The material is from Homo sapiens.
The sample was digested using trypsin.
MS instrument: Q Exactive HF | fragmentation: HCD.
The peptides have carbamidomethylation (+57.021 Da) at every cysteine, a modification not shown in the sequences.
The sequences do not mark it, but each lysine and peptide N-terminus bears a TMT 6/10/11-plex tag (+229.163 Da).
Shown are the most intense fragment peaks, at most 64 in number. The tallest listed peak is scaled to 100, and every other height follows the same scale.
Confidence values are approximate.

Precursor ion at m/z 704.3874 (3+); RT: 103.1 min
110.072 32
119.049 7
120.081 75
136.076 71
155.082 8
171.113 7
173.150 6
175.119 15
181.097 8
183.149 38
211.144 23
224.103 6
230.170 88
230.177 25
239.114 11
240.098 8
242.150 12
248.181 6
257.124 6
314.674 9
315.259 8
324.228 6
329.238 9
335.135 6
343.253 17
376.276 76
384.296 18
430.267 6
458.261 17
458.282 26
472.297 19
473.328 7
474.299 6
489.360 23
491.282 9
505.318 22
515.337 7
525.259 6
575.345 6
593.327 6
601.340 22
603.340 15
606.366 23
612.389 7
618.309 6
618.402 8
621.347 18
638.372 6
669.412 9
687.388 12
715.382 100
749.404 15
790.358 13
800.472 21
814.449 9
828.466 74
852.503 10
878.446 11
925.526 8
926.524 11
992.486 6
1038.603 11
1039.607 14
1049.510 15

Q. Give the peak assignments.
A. 376.276 [y1 +K], 489.360 [y2 +L], 618.402 [y3 +E], 852.503 [y5 +FS], 329.238 [b1 +V], 458.282 [b2 +E], 621.347 [b3 +Y], 749.404 [b4 +Q], 878.446 [b5 +E], 992.486 [b6 +N], 1049.510 [b7 +G], 603.340 [b3-18], 120.081 [imm F], 136.076 [imm Y], 230.170 [intact tag]

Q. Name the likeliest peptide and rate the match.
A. VEYQENGPLFSELK
Conf.: 0.99
Looks chimeric with: LEENLPILQQPTEK, charge 3, m/z 704.08; its peaks: 472.297 [b2], 505.318 [y2], 601.340 [b3], 606.366 [y3], 715.382 [b4], 828.466 [b5], 1038.603 [b7]